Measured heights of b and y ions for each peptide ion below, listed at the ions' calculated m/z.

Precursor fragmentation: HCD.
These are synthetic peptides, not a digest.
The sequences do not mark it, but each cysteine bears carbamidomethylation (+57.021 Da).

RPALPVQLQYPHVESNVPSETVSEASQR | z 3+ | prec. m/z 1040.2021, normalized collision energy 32
```
(175.119 4) y1,
(254.161 1) b2,
(268.171 1) b5^2,
(303.178 1) y2,
(381.735 4) b7^2,
(390.210 2) y3,
(438.277 12) b8^2,
(438.282 12) b4,
(461.247 7) y4,
(502.306 7) b9^2,
(583.838 9) b10^2,
(590.289 1) y5,
(595.786 3) y11^2,
(632.364 3) b11^2,
(634.404 5) b6,
(677.321 7) y6,
(700.893 43) b12^2,
(750.428 21) b13^2,
(762.462 9) b7,
(776.390 3) y7,
(814.949 24) b14^2,
(858.465 9) b15^2,
(875.546 7) b8,
(877.437 7) y8,
(915.487 34) b16^2,
(928.443 3) y17^2,
(965.021 45) b17^2,
(976.969 12) y18^2,
(1003.605 19) b9,
(1006.480 2) y9,
(1058.501 3) y19^2,
(1093.512 6) y10,
(1166.668 41) b10,
(1190.565 100) y11,
(1243.101 1) y22^2,
(1263.721 1) b11,
(1289.633 9) y12,
(1329.680 1) b24^2,
(1341.162 1) y24^2,
(1365.198 1) b25^2,
(1400.780 3) b12,
(1403.676 6) y13,
(1472.744 1) b27^2,
(1481.749 1) y27^2,
(1490.708 10) y14,
(1619.751 14) y15,
(1628.891 1) b14,
(1718.819 5) y16,
(1855.878 2) y17,
(1929.034 1) b17,
(1952.931 2) y18
```

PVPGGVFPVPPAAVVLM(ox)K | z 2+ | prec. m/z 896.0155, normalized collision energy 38
```
(147.113 11) y1,
(197.128 44) b2,
(294.148 29) y2,
(294.181 6) b3,
(407.232 21) y3,
(408.224 12) b5,
(471.278 20) y9^2,
(506.301 18) y4,
(605.369 9) y5,
(654.361 35) b7,
(676.406 5) y6,
(747.443 5) y7,
(749.429 13) y15^2,
(751.414 6) b8,
(844.496 20) y8,
(850.482 13) b9,
(941.549 100) y9,
(1137.670 26) y11,
(1284.738 8) y12,
(1285.730 5) b14
```

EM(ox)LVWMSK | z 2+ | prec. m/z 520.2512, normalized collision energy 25
```
(147.113 5) y1,
(234.145 20) y2,
(277.085 11) b2,
(365.185 29) y3,
(382.212 2) y6^2,
(390.169 4) b3,
(455.730 4) y7^2,
(489.238 2) b4,
(551.265 100) y4,
(650.333 36) y5,
(675.317 1) b5,
(763.417 50) y6,
(893.390 1) b7,
(910.453 1) y7
```